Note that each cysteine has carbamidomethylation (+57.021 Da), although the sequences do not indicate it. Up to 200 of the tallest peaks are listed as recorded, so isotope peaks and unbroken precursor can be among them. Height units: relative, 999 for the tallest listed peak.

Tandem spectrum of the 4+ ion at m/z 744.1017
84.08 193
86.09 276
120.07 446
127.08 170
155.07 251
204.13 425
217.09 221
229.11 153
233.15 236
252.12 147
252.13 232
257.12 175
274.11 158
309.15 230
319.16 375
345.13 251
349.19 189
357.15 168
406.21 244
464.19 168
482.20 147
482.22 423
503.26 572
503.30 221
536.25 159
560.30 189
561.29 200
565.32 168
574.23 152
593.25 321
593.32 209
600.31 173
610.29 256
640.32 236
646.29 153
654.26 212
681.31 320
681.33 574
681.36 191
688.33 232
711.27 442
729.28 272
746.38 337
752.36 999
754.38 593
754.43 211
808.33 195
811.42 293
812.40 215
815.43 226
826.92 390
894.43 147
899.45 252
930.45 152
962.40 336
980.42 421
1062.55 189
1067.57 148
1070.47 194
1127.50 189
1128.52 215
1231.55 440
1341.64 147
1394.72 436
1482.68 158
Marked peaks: y2 +GK (204.13) | y3 +D (319.16) | y4 +Y (482.22) | y5 +Q (610.29) | y6 +A (681.31) | y7 +A (752.36) | y8 +F (899.45) | y10 +GN (1070.47) | y11 +G (1127.50) | y15++ (746.38) | b8 (729.28) | b11 +PPG (980.42) | b14 +PPG (1231.55) | b17 +PPG (1482.68) | y5-NH3 (593.25) | y13-H2O++ (640.32) | b8-H2O (711.27) | b11-H2O (962.40) | int(GPP) (252.13) | int(PGPPG) (406.21) | int(PPGPPG) (503.26)
Peptide call: DGEDGPTGPPGPPGPPGPPGLGGNFAAQYDGK 0.90
Monoisotopic mass: 2972.3577 Da | Explained intensity: 43% | Bonds covered: 13 of 31 | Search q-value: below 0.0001 | Protein: Collagen alpha-2(I) chain (COL1A2, P08123) | Position in protein: 53-84 | Organism: Homo sapiens | Order not fixed by the main ion series: D1-G8, P9-G11, P12-G14, P15-G17, P18-L21, G23-N24, G31-K32

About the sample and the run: The material is from Homo sapiens. Experimental condition: strain: TIG-120; material: dermal fibroblast cells. The digesting enzyme was trypsin. Recorded on TripleTOF 5600.